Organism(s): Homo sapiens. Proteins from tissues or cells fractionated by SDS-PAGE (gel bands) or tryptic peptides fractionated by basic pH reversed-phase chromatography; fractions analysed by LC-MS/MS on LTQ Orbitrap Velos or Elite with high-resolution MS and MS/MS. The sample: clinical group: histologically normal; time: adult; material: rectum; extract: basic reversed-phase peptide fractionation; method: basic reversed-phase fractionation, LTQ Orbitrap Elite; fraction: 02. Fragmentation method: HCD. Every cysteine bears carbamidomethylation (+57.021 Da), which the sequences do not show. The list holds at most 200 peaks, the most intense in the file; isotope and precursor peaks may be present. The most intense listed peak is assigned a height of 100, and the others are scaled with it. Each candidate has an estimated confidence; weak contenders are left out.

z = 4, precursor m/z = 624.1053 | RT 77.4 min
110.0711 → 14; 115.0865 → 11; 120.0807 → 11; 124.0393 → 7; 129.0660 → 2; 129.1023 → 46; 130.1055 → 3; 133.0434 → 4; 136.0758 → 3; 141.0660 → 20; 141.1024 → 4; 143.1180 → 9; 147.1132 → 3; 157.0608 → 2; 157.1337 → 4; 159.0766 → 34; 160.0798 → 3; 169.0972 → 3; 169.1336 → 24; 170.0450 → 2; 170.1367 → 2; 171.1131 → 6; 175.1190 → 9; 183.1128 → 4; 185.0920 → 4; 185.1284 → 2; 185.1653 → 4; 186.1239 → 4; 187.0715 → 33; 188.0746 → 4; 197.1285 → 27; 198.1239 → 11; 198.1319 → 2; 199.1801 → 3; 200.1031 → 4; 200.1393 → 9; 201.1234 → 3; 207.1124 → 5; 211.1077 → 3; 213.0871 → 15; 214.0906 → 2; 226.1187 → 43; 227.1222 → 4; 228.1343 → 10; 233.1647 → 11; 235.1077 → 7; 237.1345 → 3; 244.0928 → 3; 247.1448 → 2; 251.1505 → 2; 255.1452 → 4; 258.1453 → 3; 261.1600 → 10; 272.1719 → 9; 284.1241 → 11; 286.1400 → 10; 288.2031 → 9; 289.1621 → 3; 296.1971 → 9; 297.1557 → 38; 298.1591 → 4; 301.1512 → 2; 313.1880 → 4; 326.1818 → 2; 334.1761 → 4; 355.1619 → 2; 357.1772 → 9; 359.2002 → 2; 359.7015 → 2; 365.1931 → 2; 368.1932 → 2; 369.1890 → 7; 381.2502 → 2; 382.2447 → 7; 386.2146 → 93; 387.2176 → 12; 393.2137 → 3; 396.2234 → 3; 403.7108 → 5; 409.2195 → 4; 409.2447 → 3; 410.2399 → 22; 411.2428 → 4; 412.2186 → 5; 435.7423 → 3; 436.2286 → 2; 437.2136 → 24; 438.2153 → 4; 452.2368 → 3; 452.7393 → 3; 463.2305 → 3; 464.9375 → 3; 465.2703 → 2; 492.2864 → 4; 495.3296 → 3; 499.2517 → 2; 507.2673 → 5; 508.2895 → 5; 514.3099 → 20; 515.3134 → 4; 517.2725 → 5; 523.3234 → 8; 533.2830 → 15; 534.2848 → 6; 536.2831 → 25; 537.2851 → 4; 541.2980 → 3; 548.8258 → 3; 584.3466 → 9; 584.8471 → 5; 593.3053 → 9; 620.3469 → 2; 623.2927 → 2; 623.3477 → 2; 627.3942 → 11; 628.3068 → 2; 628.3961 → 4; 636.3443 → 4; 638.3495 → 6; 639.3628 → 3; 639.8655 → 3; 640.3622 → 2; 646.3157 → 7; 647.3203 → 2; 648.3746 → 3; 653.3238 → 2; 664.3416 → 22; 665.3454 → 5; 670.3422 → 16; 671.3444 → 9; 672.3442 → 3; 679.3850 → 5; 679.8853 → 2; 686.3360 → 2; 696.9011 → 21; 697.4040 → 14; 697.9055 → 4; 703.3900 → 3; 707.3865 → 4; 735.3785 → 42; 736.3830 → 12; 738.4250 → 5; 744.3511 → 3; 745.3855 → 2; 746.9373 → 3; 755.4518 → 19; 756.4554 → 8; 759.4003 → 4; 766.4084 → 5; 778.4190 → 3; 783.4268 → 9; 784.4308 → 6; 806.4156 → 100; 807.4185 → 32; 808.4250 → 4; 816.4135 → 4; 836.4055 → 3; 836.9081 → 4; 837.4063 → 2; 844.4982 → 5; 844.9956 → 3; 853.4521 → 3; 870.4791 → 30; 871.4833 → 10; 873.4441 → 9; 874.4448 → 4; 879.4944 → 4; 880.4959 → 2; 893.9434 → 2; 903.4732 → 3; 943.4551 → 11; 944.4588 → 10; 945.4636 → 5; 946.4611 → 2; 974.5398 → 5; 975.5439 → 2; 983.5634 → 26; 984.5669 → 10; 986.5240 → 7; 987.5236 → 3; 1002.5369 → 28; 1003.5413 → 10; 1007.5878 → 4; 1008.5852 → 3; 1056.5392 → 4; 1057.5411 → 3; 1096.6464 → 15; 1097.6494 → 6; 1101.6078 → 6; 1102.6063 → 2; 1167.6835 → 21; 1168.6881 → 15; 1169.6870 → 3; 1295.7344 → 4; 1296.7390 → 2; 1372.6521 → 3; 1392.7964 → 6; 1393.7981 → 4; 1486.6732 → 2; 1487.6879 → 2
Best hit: DAIHVGAAAPVVPQALIDQLKPGGR, probability 99%
Modified residues: none | Formula: C111H185N33O32 | Calculated monoisotopic mass: 2492.3863 Da | Precursor error: +2.3 ppm | Share of listed intensity explained: 69% | Protein match: Protein-L-isoaspartate(D-aspartate) O-methyltransferase (PCMT1, P22061) | Residues: 154-178 | Residues whose order the peaks leave open: D1-A2, I3-H4
Peaks accounted for:
  110.0711 imm H
  129.0660 GA internal
  141.1024 AP-CO internal
  157.1337 AI-CO internal
  159.0766 a2
  160.0798 a2 M+1
  169.0972 AP internal
  169.1336 PV-CO internal
  170.1367 PV-CO internal M+1
  175.1190 y1
  185.1284 AI internal
  187.0715 b2
  188.0746 b2 M+1
  197.1285 PV internal
  198.1239 PQ-CO internal
  198.1319 PV internal M+1
  200.1031 QA internal
  226.1187 PQ internal
  227.1222 PQ internal M+1
  228.1343 VGA internal
  237.1345 HV internal
  244.0928 DQ internal
  251.1505 IH internal
  289.1621 y3
  296.1971 PVV internal
  297.1557 b6++
  313.1880 QAL internal
  357.1772 IDQ internal
  365.1931 HVGA internal
  368.1932 b8++
  369.1890 y4-NH3
  386.2146 y4
  387.2176 y4 M+1
  396.2234 VPQA internal
  403.7108 b9++
  409.2195 a4
  410.2399 PQAL internal
  411.2428 PQAL internal M+1
  435.7423 y8++
  437.2136 b4
  438.2153 b4 M+1
  452.2368 b10++
  452.7393 b10++ M+1
  464.9375 y13+++
  465.2703 y13+++ M+1
  492.2864 y9++
  508.2895 a5
  514.3099 y5
  515.3134 y5 M+1
  523.3234 PQALI internal
  536.2831 b5
  537.2851 b5 M+1
  548.8258 y10++
  584.3466 y11++
  584.8471 y11++ M+1
  593.3053 b6
  627.3942 y6
  628.3961 y6 M+1
  636.3443 a7
  638.3495 PQALID internal
  639.8655 y12-NH3++
  640.3622 y12-NH3++ M+1
  648.3746 y12++
  664.3416 b7
  665.3454 b7 M+1
  696.9011 y13++
  697.4040 y13++ M+1
  697.9055 y13++ M+2
  707.3865 a8
  735.3785 b8
  736.3830 b8 M+1
  738.4250 y7-NH3
  755.4518 y7
  756.4554 y7 M+1
  778.4190 a9
  806.4156 b9
  807.4185 b9 M+1
  808.4250 b9 M+2
  844.4982 y16++
  844.9956 y16++ M+1
  853.4521 y8-NH3
  870.4791 y8
  871.4833 y8 M+1
  903.4732 b10
  974.5398 a11
  975.5439 a11 M+1
  983.5634 y9
  984.5669 y9 M+1
  1002.5369 b11
  1003.5413 b11 M+1
  1096.6464 y10
  1097.6494 y10 M+1
  1101.6078 b12
  1102.6063 b12 M+1
  1167.6835 y11
  1168.6881 y11 M+1
  1169.6870 y11 M+2
  1295.7344 y12
  1296.7390 y12 M+1
  1392.7964 y13
  1393.7981 y13 M+1